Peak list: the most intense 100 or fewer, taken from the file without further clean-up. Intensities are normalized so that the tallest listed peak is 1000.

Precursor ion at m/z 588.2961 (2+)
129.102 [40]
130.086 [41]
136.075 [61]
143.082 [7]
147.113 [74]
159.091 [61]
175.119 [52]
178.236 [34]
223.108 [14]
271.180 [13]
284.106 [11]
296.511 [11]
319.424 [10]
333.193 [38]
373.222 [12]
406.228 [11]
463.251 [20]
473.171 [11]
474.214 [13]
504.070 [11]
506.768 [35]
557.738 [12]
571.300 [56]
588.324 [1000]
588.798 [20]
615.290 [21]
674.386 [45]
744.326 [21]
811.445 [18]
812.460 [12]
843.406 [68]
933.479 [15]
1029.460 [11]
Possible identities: {"YSNHLEVWK": 0.99}
Calculated mass: 1174.5771 Da; Matched intensity: 31%; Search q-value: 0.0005; Neutral mass: 1174.578 Da; Residues the ladder does not order: none
Marked peaks: 147.113 -> y1+, 843.406 -> b7+, 136.075 -> imm. Y, 159.091 -> imm. W, 674.386 -> y5+, 130.086 -> y1-NH3+, 129.102 -> y1-H2O+, 333.193 -> y2+, 506.768 -> y8++, 615.290 -> b5+, 744.326 -> b6+, 463.251 -> y7++, 811.445 -> y6+, 223.108 -> a2+, 406.228 -> y6++, 1029.460 -> b8+

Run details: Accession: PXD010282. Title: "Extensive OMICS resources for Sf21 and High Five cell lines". The study covers Spodoptera frugiperda and Trichoplusia ni. Recorded for this sample: strain: High Five; material: cells; extract: tryptic peptides, high pH reversed-phase prefractionated; method: MaxQuant Andromeda peak list, HCD FTMS. The sample was digested using trypsin. The peak lists were processed by MaxQuant, which moves fragments of known charge to their 1+ m/z.